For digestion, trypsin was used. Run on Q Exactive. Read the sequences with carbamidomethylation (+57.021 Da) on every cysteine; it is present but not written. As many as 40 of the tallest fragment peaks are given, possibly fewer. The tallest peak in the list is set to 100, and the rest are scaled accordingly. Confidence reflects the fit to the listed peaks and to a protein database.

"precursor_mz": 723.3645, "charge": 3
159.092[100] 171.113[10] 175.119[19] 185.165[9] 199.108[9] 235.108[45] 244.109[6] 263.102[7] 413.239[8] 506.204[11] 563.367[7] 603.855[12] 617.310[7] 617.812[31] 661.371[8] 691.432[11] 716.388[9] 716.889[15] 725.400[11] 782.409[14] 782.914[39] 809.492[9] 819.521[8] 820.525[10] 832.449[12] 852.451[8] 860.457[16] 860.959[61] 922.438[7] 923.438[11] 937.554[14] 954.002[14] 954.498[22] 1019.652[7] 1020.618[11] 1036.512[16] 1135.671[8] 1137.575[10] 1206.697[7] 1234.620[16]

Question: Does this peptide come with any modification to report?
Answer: No reportable modification.

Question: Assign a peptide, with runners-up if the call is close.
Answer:
1. DFWGVDQDADSLKQFIKR (confidence 99%)

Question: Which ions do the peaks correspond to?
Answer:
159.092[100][imm(W)] 171.113[10][unknown] 175.119[19][y_1] 185.165[9][unknown] 199.108[9][unknown] 235.108[45][a_2] 244.109[6][unknown] 263.102[7][b_2] 413.239[8][unknown] 506.204[11][b_4] 563.367[7][y_4] 603.855[12][unknown] 617.310[7][unknown] 617.812[31][unknown] 661.371[8][unknown] 691.432[11][y_5] 716.388[9][y_12-17^2] 716.889[15][y_12-17^2 iso1] 725.400[11][unknown] 782.409[14][y_13^2] 782.914[39][unknown] 809.492[9][unknown] 819.521[8][y_6] 820.525[10][unknown] 832.449[12][unknown] 852.451[8][unknown] 860.457[16][y_15^2] 860.959[61][unknown] 922.438[7][unknown] 923.438[11][unknown] 937.554[14][unknown] 954.002[14][unknown] 954.498[22][unknown] 1019.652[7][unknown] 1020.618[11][unknown] 1036.512[16][unknown] 1135.671[8][unknown] 1137.575[10][unknown] 1206.697[7][unknown] 1234.620[16][unknown]

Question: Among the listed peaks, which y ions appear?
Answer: y1, y4, y5, y6, y13 and y15.

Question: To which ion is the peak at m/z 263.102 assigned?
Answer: At m/z 263.102: b_2, corresponding to the first 2 residues (DF), charge 1+.

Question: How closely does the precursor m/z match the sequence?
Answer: Compared with the calculated m/z (723.3639), the error amounts to +0.9 ppm.